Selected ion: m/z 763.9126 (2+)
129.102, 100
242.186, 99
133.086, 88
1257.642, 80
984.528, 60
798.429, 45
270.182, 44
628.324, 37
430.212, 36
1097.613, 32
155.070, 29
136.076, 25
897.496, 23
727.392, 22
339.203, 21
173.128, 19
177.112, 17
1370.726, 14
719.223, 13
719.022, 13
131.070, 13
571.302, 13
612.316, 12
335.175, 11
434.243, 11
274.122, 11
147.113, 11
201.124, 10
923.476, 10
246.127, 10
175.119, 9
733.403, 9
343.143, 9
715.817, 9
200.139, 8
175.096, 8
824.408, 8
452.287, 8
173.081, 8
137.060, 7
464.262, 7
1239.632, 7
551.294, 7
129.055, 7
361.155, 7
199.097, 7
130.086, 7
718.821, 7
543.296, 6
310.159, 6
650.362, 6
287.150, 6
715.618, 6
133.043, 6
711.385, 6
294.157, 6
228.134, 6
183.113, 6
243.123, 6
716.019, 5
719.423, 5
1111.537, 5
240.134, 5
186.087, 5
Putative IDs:
* [Carbamidomethyl]-VLC[Carbamidomethyl]LSVAVGHVGMK (80%)
Observed mass: 1525.811 Da
Ions assigned: 147.113: y1 +K | 335.175: y3 +GM | 434.243: y4 +V | 571.302: y5 +H | 628.324: y6 +G | 727.392: y7 +V | 798.429: y8 +A | 897.496: y9 +V | 984.528: y10 +S | 1097.613: y11 +L | 1257.642: y12 +C[Carbamidomethyl] | 1370.726: y13 +L | 270.182: b2 +[Carbamidomethyl]-VL | 430.212: b3 +C[Carbamidomethyl] | 543.296: b4 +L | 130.086: y1-NH3 | 1239.632: y12-H2O | 612.316: b5-H2O | 711.385: b6-H2O | 129.102: a1 | 242.186: a2 | 173.128: int LS-CO | 183.113: int LS-H2O | 201.124: int LS | 228.134: int AVG | 246.127: int LC[Carbamidomethyl]-CO | 274.122: int LC[Carbamidomethyl] | 294.157: int VGH | 343.143: int C[Carbamidomethyl]LS-H2O | 361.155: int C[Carbamidomethyl]LS | 133.043: imm. C(cam)

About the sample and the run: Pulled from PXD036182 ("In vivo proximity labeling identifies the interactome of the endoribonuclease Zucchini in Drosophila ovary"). This sample is of Drosophila melanogaster origin. Experimental condition: material: ovary; genotype: transgenic Zucchini-TurboID; treatment: bait: Zucchini-TurboID; extract: streptavidin-enriched biotinylated peptides. Digestion: trypsin. Spectra were recorded on Orbitrap Eclipse using HCD fragmentation.